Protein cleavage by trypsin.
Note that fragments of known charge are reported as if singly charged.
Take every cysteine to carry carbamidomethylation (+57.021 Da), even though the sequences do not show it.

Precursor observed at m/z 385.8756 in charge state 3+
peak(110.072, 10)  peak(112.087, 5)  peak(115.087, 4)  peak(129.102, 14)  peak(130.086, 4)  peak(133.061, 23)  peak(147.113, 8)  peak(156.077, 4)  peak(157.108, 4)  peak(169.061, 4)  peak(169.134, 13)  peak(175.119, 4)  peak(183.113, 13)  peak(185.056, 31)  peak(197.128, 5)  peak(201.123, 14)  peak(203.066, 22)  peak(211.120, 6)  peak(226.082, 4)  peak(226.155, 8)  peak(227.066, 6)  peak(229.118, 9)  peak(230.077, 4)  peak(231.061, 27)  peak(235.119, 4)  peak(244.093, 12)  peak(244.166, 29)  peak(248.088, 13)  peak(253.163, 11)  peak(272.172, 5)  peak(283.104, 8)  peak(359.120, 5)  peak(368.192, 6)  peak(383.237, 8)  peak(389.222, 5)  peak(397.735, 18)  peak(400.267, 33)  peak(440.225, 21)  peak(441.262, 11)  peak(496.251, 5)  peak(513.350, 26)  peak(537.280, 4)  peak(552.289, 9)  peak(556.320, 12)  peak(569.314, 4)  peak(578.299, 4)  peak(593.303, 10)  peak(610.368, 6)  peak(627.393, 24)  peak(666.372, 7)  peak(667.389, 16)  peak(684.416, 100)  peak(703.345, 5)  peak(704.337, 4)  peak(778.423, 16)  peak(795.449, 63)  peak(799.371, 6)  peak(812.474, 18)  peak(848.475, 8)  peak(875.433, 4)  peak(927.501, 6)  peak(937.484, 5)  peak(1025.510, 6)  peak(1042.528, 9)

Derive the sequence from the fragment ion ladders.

A precursor at m/z 385.8756 with charge 3+ means a neutral mass of 1154.605 Da.

The y ions, taken from the C-terminus, build up from water plus a proton (19.018):
y1 147.113: +128.095 = K
y2 244.166: +97.053 = P
y3 400.267: +156.101 = R
y4 513.350: +113.083 = L/I
y5 627.393: +114.043 = N
y6 684.416: +57.023 = G
y7 812.474: +128.058 = Q
y8 927.501: +115.027 = D
y9 1042.528: +115.027 = D
Subtracting the last y ion from MH+: 113.08 = L/I

matched_peptide = IDDQGNIRPK; calculated_mass = 1154.604 Da. The ladders do not distinguish L from I.

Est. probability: 99%
Annotated peaks: 147.11 is y1 | 244.17 is y2 | 400.27 is y3 | 513.35 is y4 | 627.39 is y5 | 684.42 is y6 | 812.47 is y7 | 927.50 is y8 | 1042.53 is y9 | 229.12 is b2 | 129.10 is y1-H2O | 130.09 is y1-NH3 | 226.16 is y2-H2O | 383.24 is y3-NH3 | 610.37 is y5-NH3 | 667.39 is y6-NH3 | 795.45 is y7-NH3 | 1025.51 is y9-NH3 | 496.25 is b9-H2O 2+ | 201.12 is a2 | 203.07 is int(DD-CO) | 231.06 is int(DD) | 244.09 is int(DQ) | 359.12 is int(DDQ) | 112.09 is R-NH3 immonium